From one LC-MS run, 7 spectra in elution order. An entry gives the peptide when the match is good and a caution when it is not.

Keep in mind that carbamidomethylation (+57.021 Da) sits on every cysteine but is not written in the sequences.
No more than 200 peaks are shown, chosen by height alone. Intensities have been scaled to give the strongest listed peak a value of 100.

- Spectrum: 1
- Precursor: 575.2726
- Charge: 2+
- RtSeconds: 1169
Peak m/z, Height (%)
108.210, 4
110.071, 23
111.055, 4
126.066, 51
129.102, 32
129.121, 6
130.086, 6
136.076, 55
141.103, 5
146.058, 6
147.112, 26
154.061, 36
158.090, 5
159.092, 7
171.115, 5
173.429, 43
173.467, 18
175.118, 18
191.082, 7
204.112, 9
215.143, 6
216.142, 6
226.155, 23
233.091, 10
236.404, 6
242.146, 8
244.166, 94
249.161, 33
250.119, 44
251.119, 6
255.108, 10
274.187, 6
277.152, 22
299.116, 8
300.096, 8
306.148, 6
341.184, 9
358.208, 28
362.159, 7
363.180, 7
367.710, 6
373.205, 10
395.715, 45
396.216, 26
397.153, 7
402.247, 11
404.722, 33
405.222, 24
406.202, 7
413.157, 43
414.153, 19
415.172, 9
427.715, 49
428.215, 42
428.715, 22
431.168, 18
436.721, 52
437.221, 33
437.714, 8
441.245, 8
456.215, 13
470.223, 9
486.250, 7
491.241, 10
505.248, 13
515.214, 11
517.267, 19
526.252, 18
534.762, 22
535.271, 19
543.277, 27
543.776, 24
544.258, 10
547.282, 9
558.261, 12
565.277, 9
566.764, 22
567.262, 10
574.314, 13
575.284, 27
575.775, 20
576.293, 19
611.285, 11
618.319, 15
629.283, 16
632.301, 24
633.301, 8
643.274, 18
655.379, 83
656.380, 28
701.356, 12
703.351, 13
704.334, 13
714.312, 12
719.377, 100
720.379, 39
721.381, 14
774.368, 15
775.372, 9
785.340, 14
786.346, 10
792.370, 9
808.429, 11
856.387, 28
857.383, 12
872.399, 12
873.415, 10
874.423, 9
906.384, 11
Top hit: NYH[Oxidation]TLM[Oxidation]NPK - strong
Modified residues: oxidation on H3 and oxidation on M6 | Intensity explained: 52% | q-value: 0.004 | Stretches of unproven order: N1-Y2
Peaks accounted for:
| m/z | ion |
|---|---|
| 110.071 | H immonium |
| 129.102 | y1-H2O |
| 130.086 | y1-NH3 |
| 136.076 | Y immonium |
| 147.112 | y1 |
| 226.155 | y2-H2O |
| 244.166 | y2 |
| 250.119 | a2 |
| 251.119 | a2 iso1 |
| 341.184 | y3-NH3 |
| 358.208 | y3 |
| 404.722 | y7-CH4SO²⁺ |
| 405.222 | y7-CH4SO²⁺ iso1 |
| 413.157 | b3-H2O |
| 427.715 | y7-H2O²⁺ |
| 428.215 | y7-H2O²⁺ iso1 |
| 428.715 | y7-H2O²⁺ iso2 |
| 431.168 | b3 |
| 436.721 | y7²⁺ |
| 437.221 | y7²⁺ iso1 |
| 441.245 | y4-CH4SO |
| 505.248 | y4 |
| 543.277 | p-CH4SO²⁺ |
| 543.776 | p-CH4SO²⁺ iso1 |
| 566.764 | p-NH3²⁺ |
| 567.262 | p-NH3²⁺ iso1 |
| 618.319 | y5 |
| 655.379 | y6-CH4SO |
| 656.380 | y6-CH4SO iso1 |
| 701.356 | y6-H2O |
| 719.377 | y6 |
| 720.379 | y6 iso1 |
| 721.381 | y6 iso2 |
| 808.429 | y7-CH4SO |
| 906.384 | b7 |

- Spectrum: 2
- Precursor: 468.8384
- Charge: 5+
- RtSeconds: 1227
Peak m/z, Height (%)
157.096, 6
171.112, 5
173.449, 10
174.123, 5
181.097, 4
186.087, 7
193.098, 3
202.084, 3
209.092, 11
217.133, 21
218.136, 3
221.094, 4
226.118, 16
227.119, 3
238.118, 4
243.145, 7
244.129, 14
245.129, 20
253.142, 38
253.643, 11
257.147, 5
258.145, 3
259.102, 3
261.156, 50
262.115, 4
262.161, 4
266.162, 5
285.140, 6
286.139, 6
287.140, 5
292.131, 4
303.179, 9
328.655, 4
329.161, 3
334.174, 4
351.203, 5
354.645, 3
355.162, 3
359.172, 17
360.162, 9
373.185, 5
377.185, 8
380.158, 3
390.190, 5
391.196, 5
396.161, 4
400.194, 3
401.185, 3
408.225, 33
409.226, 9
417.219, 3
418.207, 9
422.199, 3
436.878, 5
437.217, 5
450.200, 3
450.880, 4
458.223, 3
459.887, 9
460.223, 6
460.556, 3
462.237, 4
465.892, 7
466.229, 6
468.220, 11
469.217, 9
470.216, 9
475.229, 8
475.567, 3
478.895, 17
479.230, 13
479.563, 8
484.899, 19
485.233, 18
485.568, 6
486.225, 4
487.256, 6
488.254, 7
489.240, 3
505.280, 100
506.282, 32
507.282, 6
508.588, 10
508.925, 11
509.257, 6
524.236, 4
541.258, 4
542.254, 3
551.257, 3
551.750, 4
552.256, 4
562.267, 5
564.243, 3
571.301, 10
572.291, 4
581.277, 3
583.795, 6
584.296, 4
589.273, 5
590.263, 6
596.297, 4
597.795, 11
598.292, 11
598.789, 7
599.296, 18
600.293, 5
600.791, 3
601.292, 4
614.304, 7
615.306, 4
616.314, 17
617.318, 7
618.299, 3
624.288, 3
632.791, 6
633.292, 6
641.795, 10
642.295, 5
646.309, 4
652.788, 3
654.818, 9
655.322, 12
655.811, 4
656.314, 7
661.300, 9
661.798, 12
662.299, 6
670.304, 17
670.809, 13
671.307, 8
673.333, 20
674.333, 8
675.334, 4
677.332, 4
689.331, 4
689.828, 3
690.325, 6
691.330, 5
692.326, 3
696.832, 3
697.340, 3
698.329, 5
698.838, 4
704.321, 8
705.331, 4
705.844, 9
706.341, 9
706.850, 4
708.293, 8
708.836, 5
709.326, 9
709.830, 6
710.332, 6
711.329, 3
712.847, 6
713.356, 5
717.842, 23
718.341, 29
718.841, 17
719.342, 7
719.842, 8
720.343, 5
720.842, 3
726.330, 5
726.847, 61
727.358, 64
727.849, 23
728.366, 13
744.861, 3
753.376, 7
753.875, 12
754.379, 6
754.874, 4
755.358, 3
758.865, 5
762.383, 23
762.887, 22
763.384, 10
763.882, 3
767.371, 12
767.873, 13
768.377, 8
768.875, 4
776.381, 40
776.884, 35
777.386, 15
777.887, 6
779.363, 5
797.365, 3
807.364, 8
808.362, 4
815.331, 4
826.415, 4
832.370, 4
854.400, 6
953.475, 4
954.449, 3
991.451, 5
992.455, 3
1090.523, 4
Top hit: LGYQHKW[Oxidation]AGHNSGVVGQPFNK - moderate; LGYQHKWAGH[Oxidation]NSGVVGQPFNK - very weak
Peaks accounted for for the leading candidate:
| m/z | ion |
|---|---|
| 157.096 | internal GV |
| 171.112 | b2 |
| 186.087 | internal GQ |
| 193.098 | internal GY-CO |
| 202.084 | internal NS |
| 217.133 | internal PF-CO |
| 218.136 | internal PF-CO iso1 |
| 221.094 | internal GY |
| 226.118 | internal QP |
| 227.119 | internal QP iso1 |
| 243.145 | y2-H2O |
| 244.129 | y2-NH3 |
| 245.129 | internal PF |
| 253.142 | y4²⁺ |
| 253.643 | y4²⁺ iso1 |
| 261.156 | y2 |
| 262.161 | y2 iso1 |
| 266.162 | internal HK |
| 292.131 | internal YQ |
| 334.174 | b3 |
| 359.172 | internal PFN |
| 391.196 | y3-NH3 |
| 396.161 | internal GHNS |
| 408.225 | y3 |
| 409.226 | y3 iso1 |
| 436.878 | b11³⁺ |
| 462.237 | b4 |
| 465.892 | b12³⁺ |
| 466.229 | b12³⁺ iso1 |
| 484.899 | b13³⁺ |
| 485.233 | b13³⁺ iso1 |
| 485.568 | b13³⁺ iso2 |
| 488.254 | y4-NH3 |
| 505.280 | y4 |
| 506.282 | y4 iso1 |
| 507.282 | y4 iso2 |
| 571.301 | a5 |
| 581.277 | b5-H2O |
| 589.273 | b10-NH3²⁺ |
| 596.297 | internal QHKW[Oxidation] |
| 597.795 | b10²⁺ |
| 598.292 | b10²⁺ iso1 |
| 598.789 | b10²⁺ iso2 |
| 599.296 | b5 |
| 616.314 | y5-NH3 |
| 617.318 | y5-NH3 iso1 |
| 646.309 | b11-NH3²⁺ |
| 654.818 | b11²⁺ |
| 655.322 | b11²⁺ iso1 |
| 673.333 | y6-NH3 |
| 674.333 | y6-NH3 iso1 |
| 675.334 | y6-NH3 iso2 |
| 689.331 | b12-H2O²⁺ |
| 689.828 | b12-H2O²⁺ iso1 |
| 698.329 | b12²⁺ |
| 717.842 | b13-H2O²⁺ |
| 718.341 | b13-NH3²⁺ |
| 718.841 | b13-NH3²⁺ iso1 |
| 719.342 | b13-NH3²⁺ iso2 |
| 719.842 | b13-NH3²⁺ iso3 |
| 726.847 | b13²⁺ |
| 767.371 | b14-H2O²⁺ |
| 767.873 | b14-NH3²⁺ |
| 768.377 | b14-NH3²⁺ iso1 |
| 768.875 | b14-NH3²⁺ iso2 |
| 776.381 | b14²⁺ |
| 776.884 | b14²⁺ iso1 |
| 777.386 | b14²⁺ iso2 |
| 777.887 | b14²⁺ iso3 |

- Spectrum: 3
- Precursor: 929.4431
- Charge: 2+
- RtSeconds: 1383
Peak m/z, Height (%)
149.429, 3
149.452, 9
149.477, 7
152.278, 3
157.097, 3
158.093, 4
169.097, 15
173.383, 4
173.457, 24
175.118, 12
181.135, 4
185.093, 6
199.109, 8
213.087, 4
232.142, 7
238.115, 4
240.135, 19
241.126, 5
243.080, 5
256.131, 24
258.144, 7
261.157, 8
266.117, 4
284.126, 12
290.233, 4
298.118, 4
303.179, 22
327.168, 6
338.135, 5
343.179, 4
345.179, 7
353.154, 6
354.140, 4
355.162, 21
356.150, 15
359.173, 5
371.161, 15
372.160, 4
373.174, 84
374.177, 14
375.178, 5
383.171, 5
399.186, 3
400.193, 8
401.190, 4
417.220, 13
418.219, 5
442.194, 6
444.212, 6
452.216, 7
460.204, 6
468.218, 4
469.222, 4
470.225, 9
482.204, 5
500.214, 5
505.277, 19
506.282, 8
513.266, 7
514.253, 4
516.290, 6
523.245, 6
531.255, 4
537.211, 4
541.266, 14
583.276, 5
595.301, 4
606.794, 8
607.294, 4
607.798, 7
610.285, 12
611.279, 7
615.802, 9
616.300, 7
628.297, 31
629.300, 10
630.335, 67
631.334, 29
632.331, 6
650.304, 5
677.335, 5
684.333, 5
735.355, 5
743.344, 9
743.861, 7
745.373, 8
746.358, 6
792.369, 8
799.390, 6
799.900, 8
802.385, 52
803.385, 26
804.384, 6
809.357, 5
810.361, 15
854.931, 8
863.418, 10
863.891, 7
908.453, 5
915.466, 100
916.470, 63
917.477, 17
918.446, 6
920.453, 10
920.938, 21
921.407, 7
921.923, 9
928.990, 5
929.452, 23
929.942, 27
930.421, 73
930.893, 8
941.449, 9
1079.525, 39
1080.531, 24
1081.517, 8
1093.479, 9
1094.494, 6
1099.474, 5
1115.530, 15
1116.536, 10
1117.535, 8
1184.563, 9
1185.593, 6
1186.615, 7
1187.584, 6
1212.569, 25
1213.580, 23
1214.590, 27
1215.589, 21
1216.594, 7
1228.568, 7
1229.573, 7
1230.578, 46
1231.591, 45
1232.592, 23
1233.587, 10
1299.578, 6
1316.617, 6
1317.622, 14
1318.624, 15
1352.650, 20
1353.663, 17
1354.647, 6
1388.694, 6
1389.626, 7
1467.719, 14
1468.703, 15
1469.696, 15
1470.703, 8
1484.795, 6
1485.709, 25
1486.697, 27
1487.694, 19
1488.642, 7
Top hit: KEDPASPW[Dioxidation]LGDNVNAGR - strong
Modified residues: dioxidation on W8 | Intensity explained: 62% | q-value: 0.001 | Stretches of unproven order: K1-E2, P7-W8
Peaks accounted for:
| m/z | ion |
|---|---|
| 157.097 | internal SP-CO |
| 158.093 | y1-NH3 |
| 169.097 | internal PA |
| 175.118 | y1 |
| 185.093 | internal SP |
| 213.087 | internal DP |
| 232.142 | y2 |
| 240.135 | b2-H2O |
| 256.131 | internal PAS |
| 258.144 | b2 |
| 284.126 | internal DPA |
| 303.179 | y3 |
| 345.179 | a3 |
| 355.162 | b3-H2O |
| 356.150 | b3-NH3 |
| 373.174 | b3 |
| 374.177 | b3 iso1 |
| 375.178 | b3 iso2 |
| 400.193 | y4-NH3 |
| 417.220 | y4 |
| 452.216 | b4-H2O |
| 470.225 | b4 |
| 513.266 | a5 |
| 516.290 | y5 |
| 523.245 | b5-H2O |
| 541.266 | b5 |
| 606.794 | y11-H2O²⁺ |
| 607.294 | y11-H2O²⁺ iso1 |
| 607.798 | y11-H2O²⁺ iso2 |
| 610.285 | b6-H2O |
| 611.279 | b6-NH3 |
| 615.802 | y11²⁺ |
| 616.300 | y11²⁺ iso1 |
| 628.297 | b6 |
| 629.300 | b6 iso1 |
| 630.335 | y6 |
| 631.334 | y6 iso1 |
| 650.304 | y12-H2O²⁺ |
| 684.333 | internal PASPW[Dioxidation]L |
| 745.373 | y7 |
| 792.369 | y15-NH3²⁺ |
| 802.385 | y8 |
| 803.385 | y8 iso1 |
| 804.384 | y8 iso2 |
| 915.466 | y9 |
| 916.470 | y9 iso1 |
| 917.477 | y9 iso2 |
| 920.453 | p-H2O²⁺ |
| 920.938 | p-NH3²⁺ |
| 1115.530 | y10-H2O |
| 1116.536 | y10-H2O iso1 |
| 1117.535 | y10-H2O iso2 |
| 1212.569 | y11-H2O |
| 1213.580 | y11-H2O iso1 |
| 1214.590 | y11-H2O iso2 |
| 1215.589 | y11-H2O iso3 |
| 1228.568 | b11 |
| 1229.573 | b11 iso1 |
| 1230.578 | y11 |
| 1231.591 | y11 iso1 |
| 1232.592 | y11 iso2 |
| 1233.587 | y11 iso3 |
| 1317.622 | y12 |
| 1318.624 | y12 iso1 |
| 1467.719 | y14-H2O |
| 1468.703 | y14-NH3 |
| 1469.696 | y14-NH3 iso1 |
| 1470.703 | y14-NH3 iso2 |
| 1485.709 | y14 |

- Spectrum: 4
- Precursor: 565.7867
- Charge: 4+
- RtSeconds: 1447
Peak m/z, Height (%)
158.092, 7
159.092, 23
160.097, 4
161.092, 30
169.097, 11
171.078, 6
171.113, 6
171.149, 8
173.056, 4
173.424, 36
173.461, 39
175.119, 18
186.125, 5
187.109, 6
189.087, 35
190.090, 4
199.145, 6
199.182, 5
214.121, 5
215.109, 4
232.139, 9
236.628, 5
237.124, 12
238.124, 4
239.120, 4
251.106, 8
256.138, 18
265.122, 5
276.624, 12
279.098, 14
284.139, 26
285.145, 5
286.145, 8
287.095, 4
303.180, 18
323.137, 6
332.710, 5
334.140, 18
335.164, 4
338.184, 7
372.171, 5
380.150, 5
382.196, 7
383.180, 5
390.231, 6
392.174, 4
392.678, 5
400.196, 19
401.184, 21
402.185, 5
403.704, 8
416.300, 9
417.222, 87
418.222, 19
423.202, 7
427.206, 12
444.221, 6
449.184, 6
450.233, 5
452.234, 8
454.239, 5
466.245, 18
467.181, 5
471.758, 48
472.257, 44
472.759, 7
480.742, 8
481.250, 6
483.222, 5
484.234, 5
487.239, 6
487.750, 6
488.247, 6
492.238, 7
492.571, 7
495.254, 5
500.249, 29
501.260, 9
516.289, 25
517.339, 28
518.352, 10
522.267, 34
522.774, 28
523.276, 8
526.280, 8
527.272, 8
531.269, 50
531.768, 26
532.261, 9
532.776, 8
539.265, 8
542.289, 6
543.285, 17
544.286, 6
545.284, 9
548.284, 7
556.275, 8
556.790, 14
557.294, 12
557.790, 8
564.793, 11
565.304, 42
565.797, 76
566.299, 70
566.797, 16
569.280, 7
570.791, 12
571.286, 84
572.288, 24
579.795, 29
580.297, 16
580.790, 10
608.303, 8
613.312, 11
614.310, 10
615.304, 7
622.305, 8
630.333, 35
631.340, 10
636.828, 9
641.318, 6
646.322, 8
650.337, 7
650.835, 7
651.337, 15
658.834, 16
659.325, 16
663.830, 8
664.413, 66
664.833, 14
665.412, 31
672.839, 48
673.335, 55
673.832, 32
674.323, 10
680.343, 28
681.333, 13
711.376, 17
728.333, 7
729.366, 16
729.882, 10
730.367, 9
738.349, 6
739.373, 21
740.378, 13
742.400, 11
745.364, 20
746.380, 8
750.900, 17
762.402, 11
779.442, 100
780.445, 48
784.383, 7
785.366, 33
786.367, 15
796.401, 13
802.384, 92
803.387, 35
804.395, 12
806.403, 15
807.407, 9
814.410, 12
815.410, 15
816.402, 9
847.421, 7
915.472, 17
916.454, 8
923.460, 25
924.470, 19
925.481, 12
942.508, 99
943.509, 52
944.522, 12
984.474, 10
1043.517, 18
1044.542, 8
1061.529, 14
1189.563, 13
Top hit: not identified

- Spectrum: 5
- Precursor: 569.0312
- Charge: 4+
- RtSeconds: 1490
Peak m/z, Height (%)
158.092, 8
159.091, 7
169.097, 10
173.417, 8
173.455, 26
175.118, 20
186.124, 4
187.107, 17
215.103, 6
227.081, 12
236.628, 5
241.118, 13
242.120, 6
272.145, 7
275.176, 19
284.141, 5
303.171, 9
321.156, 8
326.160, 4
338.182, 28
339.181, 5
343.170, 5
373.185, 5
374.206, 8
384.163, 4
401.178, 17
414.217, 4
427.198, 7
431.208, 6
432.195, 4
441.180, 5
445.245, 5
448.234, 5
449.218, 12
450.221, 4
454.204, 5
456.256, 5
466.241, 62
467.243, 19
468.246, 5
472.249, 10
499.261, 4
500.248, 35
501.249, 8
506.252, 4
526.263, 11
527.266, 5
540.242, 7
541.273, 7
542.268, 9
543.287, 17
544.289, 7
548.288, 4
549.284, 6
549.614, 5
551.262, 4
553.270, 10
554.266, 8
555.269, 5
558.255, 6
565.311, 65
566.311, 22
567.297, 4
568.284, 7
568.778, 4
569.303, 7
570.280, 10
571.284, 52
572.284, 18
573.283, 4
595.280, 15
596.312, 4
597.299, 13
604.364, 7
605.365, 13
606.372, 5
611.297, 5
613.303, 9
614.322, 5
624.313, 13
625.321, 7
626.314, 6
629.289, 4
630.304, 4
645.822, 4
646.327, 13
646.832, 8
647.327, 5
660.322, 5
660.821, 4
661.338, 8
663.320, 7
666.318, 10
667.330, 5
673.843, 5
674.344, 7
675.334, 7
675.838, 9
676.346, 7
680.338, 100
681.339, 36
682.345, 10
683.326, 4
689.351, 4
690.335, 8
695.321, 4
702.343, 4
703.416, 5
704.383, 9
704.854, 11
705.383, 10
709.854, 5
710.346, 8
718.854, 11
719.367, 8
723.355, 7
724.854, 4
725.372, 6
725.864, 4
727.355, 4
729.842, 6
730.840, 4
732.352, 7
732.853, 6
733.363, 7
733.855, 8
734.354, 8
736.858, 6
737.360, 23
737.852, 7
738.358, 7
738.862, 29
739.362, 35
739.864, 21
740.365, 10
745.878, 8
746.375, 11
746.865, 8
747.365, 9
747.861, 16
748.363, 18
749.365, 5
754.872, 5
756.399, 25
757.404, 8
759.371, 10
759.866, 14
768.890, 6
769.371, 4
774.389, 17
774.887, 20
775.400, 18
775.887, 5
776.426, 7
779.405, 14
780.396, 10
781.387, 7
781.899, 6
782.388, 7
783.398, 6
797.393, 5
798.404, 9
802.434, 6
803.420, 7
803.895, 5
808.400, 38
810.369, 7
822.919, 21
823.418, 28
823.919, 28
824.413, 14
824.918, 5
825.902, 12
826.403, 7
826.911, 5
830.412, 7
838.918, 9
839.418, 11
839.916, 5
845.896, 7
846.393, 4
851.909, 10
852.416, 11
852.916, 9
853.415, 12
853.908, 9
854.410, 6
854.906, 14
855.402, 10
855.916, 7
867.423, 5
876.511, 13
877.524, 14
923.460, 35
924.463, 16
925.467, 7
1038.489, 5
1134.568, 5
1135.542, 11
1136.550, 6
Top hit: DREVT[Formyl]PAWRPNGSVDVQYR - strong
Modified residues: formylation on T5 | Intensity explained: 36% | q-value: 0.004 | Stretches of unproven order: D1-R2, A7-N11, G12-S13
Peaks accounted for:
| m/z | ion |
|---|---|
| 158.092 | y1-NH3 |
| 159.091 | W immonium |
| 175.118 | y1 |
| 321.156 | y2-NH3 |
| 338.182 | y2 |
| 373.185 | a3 |
| 401.178 | b3 |
| 448.234 | y3-H2O |
| 449.218 | y3-NH3 |
| 450.221 | y3-NH3 iso1 |
| 466.241 | y3 |
| 467.243 | y3 iso1 |
| 468.246 | y3 iso2 |
| 472.249 | a4 |
| 500.248 | b4 |
| 501.249 | y17⁴⁺ |
| 548.288 | y4-NH3 |
| 565.311 | y4 |
| 566.311 | y4 iso1 |
| 629.289 | b5 |
| 675.838 | b11²⁺ |
| 680.338 | y5 |
| 681.339 | y5 iso1 |
| 682.345 | y5 iso2 |
| 747.861 | b13²⁺ |
| 748.363 | b13²⁺ iso1 |
| 774.389 | y13²⁺ |
| 774.887 | y13²⁺ iso1 |
| 779.405 | y6 |
| 822.919 | y14²⁺ |
| 823.418 | y14²⁺ iso1 |
| 823.919 | y14²⁺ iso2 |
| 824.413 | y14²⁺ iso3 |
| 845.896 | b15-H2O²⁺ |
| 846.393 | b15-H2O²⁺ iso1 |
| 854.906 | b15²⁺ |
| 855.402 | b15²⁺ iso1 |
| 923.460 | y8 |
| 924.463 | y8 iso1 |
| 925.467 | y8 iso2 |

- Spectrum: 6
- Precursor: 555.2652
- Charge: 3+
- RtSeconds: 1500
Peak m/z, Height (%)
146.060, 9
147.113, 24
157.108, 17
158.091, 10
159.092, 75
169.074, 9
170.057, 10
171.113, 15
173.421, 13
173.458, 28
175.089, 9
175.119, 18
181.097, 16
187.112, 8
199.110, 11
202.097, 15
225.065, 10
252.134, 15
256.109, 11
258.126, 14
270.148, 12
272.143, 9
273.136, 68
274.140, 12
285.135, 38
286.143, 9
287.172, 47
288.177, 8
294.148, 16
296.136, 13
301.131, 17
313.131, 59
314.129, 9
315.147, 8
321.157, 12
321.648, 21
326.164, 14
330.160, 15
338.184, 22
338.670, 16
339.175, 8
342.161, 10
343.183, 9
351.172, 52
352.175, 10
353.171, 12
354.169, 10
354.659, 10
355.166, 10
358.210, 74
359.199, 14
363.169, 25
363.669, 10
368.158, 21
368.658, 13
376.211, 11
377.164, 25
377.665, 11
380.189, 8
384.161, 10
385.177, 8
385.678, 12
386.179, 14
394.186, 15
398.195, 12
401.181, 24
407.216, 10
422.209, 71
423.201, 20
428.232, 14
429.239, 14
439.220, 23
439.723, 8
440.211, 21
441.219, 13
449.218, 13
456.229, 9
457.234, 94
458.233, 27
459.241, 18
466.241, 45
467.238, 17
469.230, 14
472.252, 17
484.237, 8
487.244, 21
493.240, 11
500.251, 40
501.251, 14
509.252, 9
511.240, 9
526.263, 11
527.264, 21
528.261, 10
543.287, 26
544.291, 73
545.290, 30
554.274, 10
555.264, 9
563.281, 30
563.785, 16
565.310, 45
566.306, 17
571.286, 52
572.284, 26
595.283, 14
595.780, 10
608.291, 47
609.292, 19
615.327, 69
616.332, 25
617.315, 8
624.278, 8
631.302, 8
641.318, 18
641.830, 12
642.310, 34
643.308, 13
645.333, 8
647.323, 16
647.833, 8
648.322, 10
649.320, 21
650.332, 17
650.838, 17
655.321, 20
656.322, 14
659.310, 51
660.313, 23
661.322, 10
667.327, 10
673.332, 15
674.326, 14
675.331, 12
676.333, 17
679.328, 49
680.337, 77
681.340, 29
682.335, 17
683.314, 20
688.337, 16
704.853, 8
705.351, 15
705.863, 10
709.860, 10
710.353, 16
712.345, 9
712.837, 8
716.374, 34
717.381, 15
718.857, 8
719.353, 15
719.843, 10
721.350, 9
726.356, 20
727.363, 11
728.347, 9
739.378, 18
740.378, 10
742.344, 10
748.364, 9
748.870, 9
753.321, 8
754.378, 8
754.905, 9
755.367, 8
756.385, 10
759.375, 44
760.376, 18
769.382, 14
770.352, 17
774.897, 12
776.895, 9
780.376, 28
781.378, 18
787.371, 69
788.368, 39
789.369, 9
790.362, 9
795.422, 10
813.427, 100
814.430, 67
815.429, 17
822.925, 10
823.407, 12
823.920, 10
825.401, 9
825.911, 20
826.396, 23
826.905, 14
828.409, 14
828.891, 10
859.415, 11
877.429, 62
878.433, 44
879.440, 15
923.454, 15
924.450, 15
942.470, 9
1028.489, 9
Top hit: NWRW[Oxidation]QPTAWAGM[Oxidation]K - moderate
Peaks accounted for:
| m/z | ion |
|---|---|
| 147.113 | y1 |
| 159.092 | W immonium |
| 252.134 | internal PTA-H2O |
| 270.148 | internal PTA |
| 273.136 | a2 |
| 274.140 | a2 iso1 |
| 287.172 | y3-CH4SO |
| 288.177 | y3-CH4SO iso1 |
| 294.148 | y2 |
| 296.136 | y5-NH3²⁺ |
| 301.131 | b2 |
| 315.147 | internal WAG |
| 321.157 | b4-H2O²⁺ |
| 321.648 | b4-NH3²⁺ |
| 330.160 | b4²⁺ |
| 351.172 | y3 |
| 352.175 | y3 iso1 |
| 358.210 | y4-CH4SO |
| 385.177 | b5-H2O²⁺ |
| 385.678 | b5-NH3²⁺ |
| 394.186 | b5²⁺ |
| 407.216 | y8-CH4SO²⁺ |
| 422.209 | y4 |
| 429.239 | a3 |
| 439.220 | y8²⁺ |
| 439.723 | y8²⁺ iso1 |
| 440.211 | b3-NH3 |
| 441.219 | b3-NH3 iso1 |
| 456.229 | internal PTAW |
| 457.234 | b3 |
| 458.233 | b3 iso1 |
| 484.237 | b7-H2O²⁺ |
| 487.244 | internal RW[Oxidation]Q |
| 493.240 | b7²⁺ |
| 527.264 | internal PTAWA |
| 544.291 | y5-CH4SO |
| 545.290 | y5-CH4SO iso1 |
| 595.283 | y10-H2O²⁺ |
| 595.780 | y10-H2O²⁺ iso1 |
| 608.291 | y5 |
| 609.292 | y5 iso1 |
| 615.327 | y6-CH4SO |
| 616.332 | y6-CH4SO iso1 |
| 659.310 | b4 |
| 660.313 | b4 iso1 |
| 661.322 | b4 iso2 |
| 673.332 | y11-H2O²⁺ |
| 679.328 | y6 |
| 716.374 | y7-CH4SO |
| 717.381 | y7-CH4SO iso1 |
| 759.375 | a5 |
| 760.376 | a5 iso1 |
| 770.352 | b5-NH3 |
| 780.376 | y7 |
| 781.378 | y7 iso1 |
| 787.371 | b5 |
| 788.368 | b5 iso1 |
| 789.369 | b5 iso2 |
| 813.427 | y8-CH4SO |
| 814.430 | y8-CH4SO iso1 |
| 815.429 | y8-CH4SO iso2 |
| 859.415 | y8-H2O |
| 877.429 | y8 |
| 878.433 | y8 iso1 |
| 879.440 | y8 iso2 |

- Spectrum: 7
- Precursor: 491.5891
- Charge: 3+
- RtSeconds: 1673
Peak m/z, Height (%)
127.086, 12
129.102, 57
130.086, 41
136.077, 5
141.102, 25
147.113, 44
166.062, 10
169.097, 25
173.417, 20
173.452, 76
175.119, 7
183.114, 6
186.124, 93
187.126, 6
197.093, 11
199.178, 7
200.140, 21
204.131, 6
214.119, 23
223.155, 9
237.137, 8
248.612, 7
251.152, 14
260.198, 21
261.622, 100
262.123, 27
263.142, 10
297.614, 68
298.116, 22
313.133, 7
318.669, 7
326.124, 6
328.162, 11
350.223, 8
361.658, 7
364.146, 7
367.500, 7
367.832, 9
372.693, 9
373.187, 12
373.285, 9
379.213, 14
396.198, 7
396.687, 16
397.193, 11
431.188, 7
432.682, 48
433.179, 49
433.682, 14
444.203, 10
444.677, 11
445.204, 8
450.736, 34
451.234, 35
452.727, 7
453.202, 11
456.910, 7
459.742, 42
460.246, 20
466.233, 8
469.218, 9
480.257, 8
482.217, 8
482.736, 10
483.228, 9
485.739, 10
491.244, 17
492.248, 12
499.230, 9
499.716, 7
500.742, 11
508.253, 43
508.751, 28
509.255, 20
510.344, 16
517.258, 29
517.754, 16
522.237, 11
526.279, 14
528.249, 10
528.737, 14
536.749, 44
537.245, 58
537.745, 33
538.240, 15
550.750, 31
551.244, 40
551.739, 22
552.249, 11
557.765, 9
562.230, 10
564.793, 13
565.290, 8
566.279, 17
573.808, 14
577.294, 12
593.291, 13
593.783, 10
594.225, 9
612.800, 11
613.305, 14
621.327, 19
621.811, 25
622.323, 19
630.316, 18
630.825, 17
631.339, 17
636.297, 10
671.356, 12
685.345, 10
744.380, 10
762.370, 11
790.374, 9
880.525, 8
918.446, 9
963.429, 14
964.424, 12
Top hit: NVNINGVDVHILK plus a calcium ion in place of two protons (+37.947 Da), site not determined - strong
Peaks accounted for:
| m/z | ion |
|---|---|
| 129.102 | y1-H2O |
| 130.086 | y1-NH3 |
| 147.113 | y1 |
| 186.124 | a2 |
| 187.126 | a2 iso1 |
| 197.093 | b2-NH3 |
| 214.119 | b2 |
| 260.198 | y2 |
| 328.162 | b3 |
| 350.223 | internal VHI |
| 372.693 | y6-H2O²⁺ |
| 373.187 | y6-NH3²⁺ |
| 373.285 | y3 |
| 450.736 | y8-H2O²⁺ |
| 451.234 | y8-NH3²⁺ |
| 459.742 | y8²⁺ |
| 460.246 | y8²⁺ iso1 |
| 508.253 | y9-NH3²⁺ |
| 508.751 | y9-NH3²⁺ iso1 |
| 509.255 | y9-NH3²⁺ iso2 |
| 510.344 | y4 |
| 550.750 | b10²⁺ |
| 564.793 | y10-NH3²⁺ |
| 565.290 | y10-NH3²⁺ iso1 |
| 621.327 | y11-H2O²⁺ |
| 621.811 | y11-NH3²⁺ |
| 630.316 | y11²⁺ |
| 671.356 | y12-NH3²⁺ |
| 744.380 | y6-H2O |
| 762.370 | y6 |
| 963.429 | b9 |
| 964.424 | b9 iso1 |

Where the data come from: Sampled organism(s): Fusobacterium nucleatum subsp. nucleatum ATCC 23726. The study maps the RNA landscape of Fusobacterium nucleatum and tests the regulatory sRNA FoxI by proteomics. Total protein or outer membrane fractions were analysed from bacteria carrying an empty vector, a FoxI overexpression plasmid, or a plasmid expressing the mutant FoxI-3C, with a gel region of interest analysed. Sample details: strain: ATCC 23726. The sample was digested using trypsin. The measurements used Orbitrap Fusion as the mass spectrometer and HCD for fragmentation.